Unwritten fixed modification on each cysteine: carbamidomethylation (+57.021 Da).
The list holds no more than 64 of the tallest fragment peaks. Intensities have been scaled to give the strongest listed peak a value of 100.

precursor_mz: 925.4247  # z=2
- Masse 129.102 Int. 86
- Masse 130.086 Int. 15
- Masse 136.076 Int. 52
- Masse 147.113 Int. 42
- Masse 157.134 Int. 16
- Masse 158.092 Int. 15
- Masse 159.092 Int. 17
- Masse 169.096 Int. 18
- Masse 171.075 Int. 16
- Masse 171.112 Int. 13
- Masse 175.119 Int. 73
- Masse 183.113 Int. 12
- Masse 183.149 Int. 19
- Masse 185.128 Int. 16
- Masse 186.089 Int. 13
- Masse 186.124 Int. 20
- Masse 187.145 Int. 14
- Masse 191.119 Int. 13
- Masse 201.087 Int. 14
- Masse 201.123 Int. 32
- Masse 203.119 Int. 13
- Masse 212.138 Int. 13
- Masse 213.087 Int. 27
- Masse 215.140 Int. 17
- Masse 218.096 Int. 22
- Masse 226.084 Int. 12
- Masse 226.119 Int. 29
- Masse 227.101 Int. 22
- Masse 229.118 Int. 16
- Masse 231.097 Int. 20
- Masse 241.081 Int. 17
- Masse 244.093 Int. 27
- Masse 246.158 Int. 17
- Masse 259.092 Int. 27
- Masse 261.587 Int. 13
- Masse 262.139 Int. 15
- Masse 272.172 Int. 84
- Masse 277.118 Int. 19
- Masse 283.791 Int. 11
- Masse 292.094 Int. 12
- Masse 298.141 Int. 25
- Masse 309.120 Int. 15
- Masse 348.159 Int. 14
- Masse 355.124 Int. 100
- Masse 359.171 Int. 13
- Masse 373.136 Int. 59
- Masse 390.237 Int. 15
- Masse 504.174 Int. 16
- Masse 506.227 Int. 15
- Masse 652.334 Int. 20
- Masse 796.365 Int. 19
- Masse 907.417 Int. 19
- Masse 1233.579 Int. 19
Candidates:
1. EENMIAAFEYFDKDK, probability 99%
Modified residues: none | Formula: C83H120N18O28S | Mass error: +5.9 ppm | Share of listed intensity explained: 40% | Residues whose order the peaks leave open: A6-Y10, F11-D12
Ions assigned: 129.10: y1-H2O+, 130.09: y1-NH3+, 136.08: Imm-Y, 147.11: y1+, 231.10: a2+, 241.08: b2-H2O+, 259.09: b2+, 262.14: y2+, 355.12: b3-H2O+, 373.14: b3+, 390.24: y3+, 504.17: b4+, 506.23: internal FDKD, 652.33: y5+, 1233.58: y10+

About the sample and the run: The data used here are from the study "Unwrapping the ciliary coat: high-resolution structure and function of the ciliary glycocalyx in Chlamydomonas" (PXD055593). Sampled organism(s): Chlamydomonas reinhardtii. Sample details: strain: M32; genotype: wild type; material: isolated cilia. Digested with trypsin. Instrument: Q Exactive HF (fragmentation by HCD).